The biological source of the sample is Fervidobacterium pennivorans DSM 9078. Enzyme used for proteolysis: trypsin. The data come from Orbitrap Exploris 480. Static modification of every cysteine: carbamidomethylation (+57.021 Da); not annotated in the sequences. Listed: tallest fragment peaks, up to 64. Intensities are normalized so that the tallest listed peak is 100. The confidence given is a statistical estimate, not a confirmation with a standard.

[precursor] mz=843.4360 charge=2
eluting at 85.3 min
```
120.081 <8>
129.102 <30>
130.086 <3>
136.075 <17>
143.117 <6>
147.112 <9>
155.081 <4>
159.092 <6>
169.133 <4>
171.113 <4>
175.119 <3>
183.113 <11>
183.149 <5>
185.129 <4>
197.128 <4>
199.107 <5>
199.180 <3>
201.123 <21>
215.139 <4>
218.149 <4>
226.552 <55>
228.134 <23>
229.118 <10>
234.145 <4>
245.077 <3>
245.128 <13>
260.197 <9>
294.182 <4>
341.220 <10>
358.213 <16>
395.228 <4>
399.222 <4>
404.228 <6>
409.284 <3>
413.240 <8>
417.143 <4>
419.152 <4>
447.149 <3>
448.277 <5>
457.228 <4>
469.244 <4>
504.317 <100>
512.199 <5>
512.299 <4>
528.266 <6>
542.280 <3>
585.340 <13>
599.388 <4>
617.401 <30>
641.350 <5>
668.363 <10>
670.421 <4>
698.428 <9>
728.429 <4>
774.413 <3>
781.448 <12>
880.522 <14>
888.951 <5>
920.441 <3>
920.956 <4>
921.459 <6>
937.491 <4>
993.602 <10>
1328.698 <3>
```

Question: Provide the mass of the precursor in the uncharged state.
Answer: It comes to 1684.857 Da, via (m/z − 1.00728) × 2.

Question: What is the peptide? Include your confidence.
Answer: EVEDGYIVLGYTLSK
ID confidence: 99%

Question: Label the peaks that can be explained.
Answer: 129.102 is y1-H2O | 130.086 is y1-NH3 | 136.075 is imm Y | 147.112 is y1 | 201.123 is a2 | 229.118 is b2 | 234.145 is y2 | 448.277 is y4 | 512.199 is b5-H2O | 668.363 is y6 | 781.448 is y7 | 880.522 is y8 | 993.602 is y9 | 1328.698 is y12

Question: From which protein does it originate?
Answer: Fibronectin type-III domain-containing protein (Ferpe_1845, H9UEF3), residues 811 to 825.

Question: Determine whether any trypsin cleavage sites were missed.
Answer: No, none.